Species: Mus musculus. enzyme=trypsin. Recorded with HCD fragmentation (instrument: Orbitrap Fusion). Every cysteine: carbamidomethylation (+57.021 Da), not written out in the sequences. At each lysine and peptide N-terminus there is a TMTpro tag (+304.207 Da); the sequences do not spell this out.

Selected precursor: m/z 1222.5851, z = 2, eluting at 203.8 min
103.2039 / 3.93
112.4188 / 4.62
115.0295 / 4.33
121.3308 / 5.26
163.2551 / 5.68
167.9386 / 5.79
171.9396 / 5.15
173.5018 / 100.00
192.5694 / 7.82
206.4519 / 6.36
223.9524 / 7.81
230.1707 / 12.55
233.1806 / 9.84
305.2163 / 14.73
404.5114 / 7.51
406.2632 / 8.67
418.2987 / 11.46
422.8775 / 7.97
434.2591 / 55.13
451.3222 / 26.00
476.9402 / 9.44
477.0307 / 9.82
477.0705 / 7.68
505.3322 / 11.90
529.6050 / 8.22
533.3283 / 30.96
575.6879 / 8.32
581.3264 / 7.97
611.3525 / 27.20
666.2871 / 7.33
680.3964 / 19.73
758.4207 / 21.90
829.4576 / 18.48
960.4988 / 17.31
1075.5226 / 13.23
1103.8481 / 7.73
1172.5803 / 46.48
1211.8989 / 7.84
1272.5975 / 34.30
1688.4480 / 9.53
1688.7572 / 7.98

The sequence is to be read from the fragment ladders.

Precursor neutral mass is 2443.156 Da (m/z 1222.5851, charge state 2+).

y fragments, read from the C-terminus, starting with one water and one proton (19.018):
y1 451.3222: +432.3044 = K(+304.21)
y2 611.3525: +160.0303 = C(+57.02)
y3 758.4207: +147.0682 = F
y4 829.4576: +71.0369 = A
y5 960.4988: +131.0412 = M
y6 1075.5226: +115.0238 = D
y7 1172.5803: +97.0577 = P
Subtracting the last y ion from MH+: 1271.58 = unidentified residues

The b series goes from the N-terminus, and its starting value is a proton (1.007):
b1 434.2591: +433.2518 = E with the terminal +304.21
b2 533.3283: +99.0692 = V
b3 680.3964: +147.0681 = F
b? 1272.5975: +592.2011 = unidentified residues

The steps fix EVF[592.2011 Da]PDMAFCK, where a mass stands for residues that they leave open.

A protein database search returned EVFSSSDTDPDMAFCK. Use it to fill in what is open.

SSSDTD accounts for the 592.2011 gap (calc. 592.198).
Calculated mass 2443.153 Da; observed 2443.156 Da.

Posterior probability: 0.99
Assigned peaks:
305.2163,intact tag
406.2632,a1
434.2591,b1
451.3222,y1
505.3322,a2
533.3283,b2
611.3525,y2
680.3964,b3
758.4207,y3
829.4576,y4
960.4988,y5
1075.5226,y6
1172.5803,y7
1272.5975,b9